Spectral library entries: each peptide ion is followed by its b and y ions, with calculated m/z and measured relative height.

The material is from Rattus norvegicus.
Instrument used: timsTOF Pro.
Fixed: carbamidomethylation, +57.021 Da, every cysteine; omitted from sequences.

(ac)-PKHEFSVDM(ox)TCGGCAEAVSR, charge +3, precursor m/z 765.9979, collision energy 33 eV
• 533.72 — 100 = y_10++;
• 632.34 — 63 = y_6;
• 792.37 — 62 = y_7;
• 906.41 — 62 = y_9;
• 491.74 — 58 = b_8++;
• 695.79 — 56 = b_11++;
• 808.33 — 56 = y_15++;
• 968.39 — 51 = b_17++;
• 565.25 — 50 = b_9++;
• 752.81 — 49 = b_13++;
• 361.22 — 49 = y_3;
• 657.77 — 46 = y_12++;
• 561.30 — 44 = y_5;
• 849.39 — 42 = y_8;
• 867.44 — 40 = b_7;
• 1230.55 — 33 = b_10;
• 932.87 — 32 = b_16++;
• 1167.49 — 28 = y_11;
• 982.46 — 24 = b_8;
• 1129.50 — 20 = b_9;
• 768.37 — 14 = b_6

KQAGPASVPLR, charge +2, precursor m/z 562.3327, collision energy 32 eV
• 867.50 — 100 = y_9;
• 796.47 — 60 = y_8;
• 739.45 — 48 = y_7;
• 484.32 — 33 = y_4;
• 640.34 — 26 = b_7;
• 995.56 — 22 = y_10;
• 385.26 — 19 = y_3;
• 385.22 — 18 = b_4;
• 553.31 — 18 = b_6;
• 642.39 — 14 = y_6;
• 949.55 — 13 = b_10;
• 328.20 — 12 = b_3;
• 571.36 — 9 = y_5;
• 739.41 — 9 = b_8

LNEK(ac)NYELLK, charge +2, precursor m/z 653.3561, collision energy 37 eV
• 779.43 — 100 = y_6;
• 357.18 — 90 = b_3;
• 228.13 — 74 = b_2;
• 1078.58 — 73 = y_8;
• 373.28 — 68 = y_3;
• 665.39 — 62 = y_5;
• 260.20 — 53 = y_2;
• 527.28 — 49 = b_4;
• 641.33 — 46 = b_5;
• 502.32 — 45 = y_4;
• 949.54 — 42 = y_7;
• 1159.60 — 36 = b_9;
• 804.39 — 34 = b_6;
• 933.43 — 30 = b_7;
• 1192.62 — 7 = y_9

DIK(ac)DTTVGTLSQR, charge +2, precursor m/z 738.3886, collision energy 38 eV
• 661.36 — 100 = y_6;
• 1077.55 — 75 = y_10;
• 615.30 — 65 = b_5;
• 760.43 — 51 = y_7;
• 390.21 — 48 = y_3;
• 399.22 — 47 = b_3;
• 514.25 — 47 = b_4;
• 973.48 — 43 = b_9;
• 815.41 — 39 = b_7;
• 716.35 — 32 = b_6;
• 1247.66 — 31 = y_11;
• 229.12 — 30 = b_2;
• 503.29 — 22 = y_4;
• 962.53 — 19 = y_9;
• 604.34 — 13 = y_5;
• 861.48 — 12 = y_8

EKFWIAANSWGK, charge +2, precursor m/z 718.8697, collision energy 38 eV
• 405.21 — 100 = b_3;
• 733.36 — 74 = y_7;
• 390.21 — 58 = y_3;
• 591.29 — 58 = b_4;
• 591.29 — 55 = y_5;
• 846.45 — 55 = y_8;
• 258.14 — 52 = b_2;
• 1179.59 — 50 = y_10;
• 662.33 — 39 = y_6;
• 1032.53 — 31 = y_9;
• 846.45 — 22 = b_7

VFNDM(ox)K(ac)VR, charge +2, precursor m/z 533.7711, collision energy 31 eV
• 820.40 — 100 = y_6;
• 967.47 — 72 = y_7;
• 706.36 — 48 = y_5;
• 793.35 — 44 = b_6;
• 247.14 — 41 = b_2;
• 361.19 — 40 = b_3;
• 591.33 — 40 = y_4;
• 623.25 — 38 = b_5;
• 476.21 — 27 = b_4;
• 444.29 — 21 = y_3

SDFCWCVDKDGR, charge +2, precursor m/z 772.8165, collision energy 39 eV
• 689.36 — 100 = y_6;
• 475.26 — 54 = y_4;
• 590.29 — 50 = y_5;
• 232.14 — 46 = y_2;
• 1035.47 — 45 = y_8;
• 510.17 — 45 = b_4;
• 849.39 — 38 = y_7;
• 350.13 — 31 = b_3;
• 955.34 — 27 = b_7;
• 1195.50 — 26 = y_9;
• 347.17 — 25 = y_3;
• 856.28 — 24 = b_6;
• 696.24 — 21 = b_5;
• 1070.37 — 18 = b_8;
• 1370.51 — 14 = b_11;
• 1313.49 — 12 = b_10;
• 1342.57 — 10 = y_10

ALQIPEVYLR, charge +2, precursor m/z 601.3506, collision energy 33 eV
• 776.43 — 100 = y_6;
• 313.19 — 71 = b_3;
• 550.33 — 41 = y_4;
• 889.51 — 31 = y_7;
• 426.27 — 31 = b_4;
• 451.27 — 25 = y_3;
• 679.38 — 22 = y_5;
• 1017.57 — 14 = y_8

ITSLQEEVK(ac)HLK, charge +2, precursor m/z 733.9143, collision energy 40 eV
• 215.14 — 100 = b_2;
• 397.26 — 89 = y_3;
• 924.51 — 70 = y_7;
• 666.43 — 66 = y_5;
• 795.47 — 63 = y_6;
• 1052.57 — 59 = y_8;
• 543.31 — 49 = b_5;
• 567.36 — 43 = y_4;
• 1070.57 — 39 = b_9;
• 1165.66 — 37 = y_9;
• 260.20 — 35 = y_2;
• 1252.69 — 33 = y_10;
• 672.36 — 25 = b_6;
• 302.17 — 16 = b_3

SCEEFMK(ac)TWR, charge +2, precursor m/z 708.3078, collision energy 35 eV
• 632.35 — 100 = y_4;
• 248.07 — 98 = b_2;
• 377.11 — 80 = b_3;
• 462.25 — 76 = y_3;
• 954.37 — 66 = b_7;
• 1168.55 — 52 = y_8;
• 361.20 — 48 = y_2;
• 910.46 — 45 = y_6;
• 1039.50 — 45 = y_7;
• 763.39 — 39 = y_5;
• 1055.42 — 39 = b_8;
• 506.16 — 38 = b_4;
• 784.26 — 36 = b_6;
• 653.22 — 21 = b_5;
• 1241.50 — 6 = b_9